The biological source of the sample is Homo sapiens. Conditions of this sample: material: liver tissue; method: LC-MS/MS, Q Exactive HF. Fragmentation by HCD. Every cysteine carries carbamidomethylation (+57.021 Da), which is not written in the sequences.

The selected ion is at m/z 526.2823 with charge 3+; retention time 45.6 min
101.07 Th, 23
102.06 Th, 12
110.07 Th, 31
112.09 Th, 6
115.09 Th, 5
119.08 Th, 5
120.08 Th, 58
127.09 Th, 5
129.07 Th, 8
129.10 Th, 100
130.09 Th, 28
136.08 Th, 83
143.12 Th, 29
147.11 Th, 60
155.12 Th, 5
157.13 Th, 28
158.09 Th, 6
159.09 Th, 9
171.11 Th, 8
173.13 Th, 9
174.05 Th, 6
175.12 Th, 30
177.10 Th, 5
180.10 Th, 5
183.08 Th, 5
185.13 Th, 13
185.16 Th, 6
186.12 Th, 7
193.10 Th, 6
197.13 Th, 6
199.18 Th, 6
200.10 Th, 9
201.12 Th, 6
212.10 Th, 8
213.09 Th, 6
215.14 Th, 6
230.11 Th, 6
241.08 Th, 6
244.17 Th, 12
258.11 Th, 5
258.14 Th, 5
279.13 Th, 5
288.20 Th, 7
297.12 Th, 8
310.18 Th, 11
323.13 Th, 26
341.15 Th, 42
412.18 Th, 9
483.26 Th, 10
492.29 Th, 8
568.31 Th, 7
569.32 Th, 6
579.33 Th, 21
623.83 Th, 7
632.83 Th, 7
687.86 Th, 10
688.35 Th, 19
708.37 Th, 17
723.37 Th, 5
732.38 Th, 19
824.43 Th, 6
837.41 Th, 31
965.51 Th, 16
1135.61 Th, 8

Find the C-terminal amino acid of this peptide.
R = arginine.

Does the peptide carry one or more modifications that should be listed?
No, none to report.

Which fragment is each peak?
175.12 = y1 +R | 288.20 = y2 +L | 492.29 = y4 +GF | 579.33 = y5 +S | 708.37 = y6 +E | 837.41 = y7 +E | 965.51 = y8 +K | 483.26 = y8(2+) | 1135.61 = y10 +GL | 568.31 = y10(2+) | 632.83 = y11(2+) +E | 732.38 = y13(2+) +AQ | 185.13 = b2 +LA | 158.09 = y1-NH3 | 623.83 = y11-H2O(2+) | 687.86 = y12-H2O(2+) | 688.35 = y12-NH3(2+) | 723.37 = y13-H2O(2+) | 157.13 = a2 | 101.07 = immonium Q | 102.06 = immonium E | 112.09 = immonium R-NH3 | 120.08 = immonium F

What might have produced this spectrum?
* LAQEGLKEESGFLR (confident)

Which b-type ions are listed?
b2.

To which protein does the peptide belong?
Cytochrome P450 2D6 (CYP2D6, P10635), residues 208 to 221; number of other genes with the same peptide: 1.

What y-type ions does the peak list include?
y1, y2, y4, y5, y6, y7, y8, y10, y11 and y13.

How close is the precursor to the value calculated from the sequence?
The error is -0.4 ppm, given a calculated m/z of 526.2825.